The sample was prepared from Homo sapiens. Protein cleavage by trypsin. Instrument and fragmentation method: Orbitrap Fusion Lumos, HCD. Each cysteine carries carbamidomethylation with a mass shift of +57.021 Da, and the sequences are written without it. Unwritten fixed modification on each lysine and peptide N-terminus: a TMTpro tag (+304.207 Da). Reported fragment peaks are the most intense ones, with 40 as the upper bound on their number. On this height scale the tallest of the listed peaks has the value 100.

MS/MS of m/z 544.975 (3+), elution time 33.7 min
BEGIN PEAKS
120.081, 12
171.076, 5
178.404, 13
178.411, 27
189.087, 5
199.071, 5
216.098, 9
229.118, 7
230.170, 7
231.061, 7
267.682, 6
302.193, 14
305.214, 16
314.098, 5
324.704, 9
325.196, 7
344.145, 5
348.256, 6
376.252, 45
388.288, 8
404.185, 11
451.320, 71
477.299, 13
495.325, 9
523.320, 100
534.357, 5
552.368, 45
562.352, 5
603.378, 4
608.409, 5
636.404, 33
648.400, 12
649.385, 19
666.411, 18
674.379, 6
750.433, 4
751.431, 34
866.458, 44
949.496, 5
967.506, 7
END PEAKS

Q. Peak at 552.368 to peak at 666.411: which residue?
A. The distance between the peaks is 114.043, which fits the residue mass of asparagine (N), 114.043.

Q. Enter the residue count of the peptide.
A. 9 residues.

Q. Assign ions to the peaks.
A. y1 +K (451.320), y2 +T (552.368), y3 +N (666.411), b1 +A (376.252), b2 +F (523.320), b3 +L (636.404), b4 +D (751.431), b5 +D (866.458), b6 +T (967.506), y2-H2O (534.357), y2-H2O++ (267.682), y3-H2O (648.400), y3-NH3 (649.385), y3-H2O++ (324.704), y3-NH3++ (325.196), y4-NH3 (750.433), b6-H2O (949.496), a1 (348.256), a2 (495.325), a3 (608.409), internal-TN (216.098), internal-LD (229.118), internal-DD (231.061), internal-LDD (344.145), Imm-F (120.081), whole tag (305.214)

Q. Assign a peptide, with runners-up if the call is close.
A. AFLDDTNTK
How sure: very strong

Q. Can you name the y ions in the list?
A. y1, y2 and y3.

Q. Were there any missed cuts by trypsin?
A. The peptide contains none.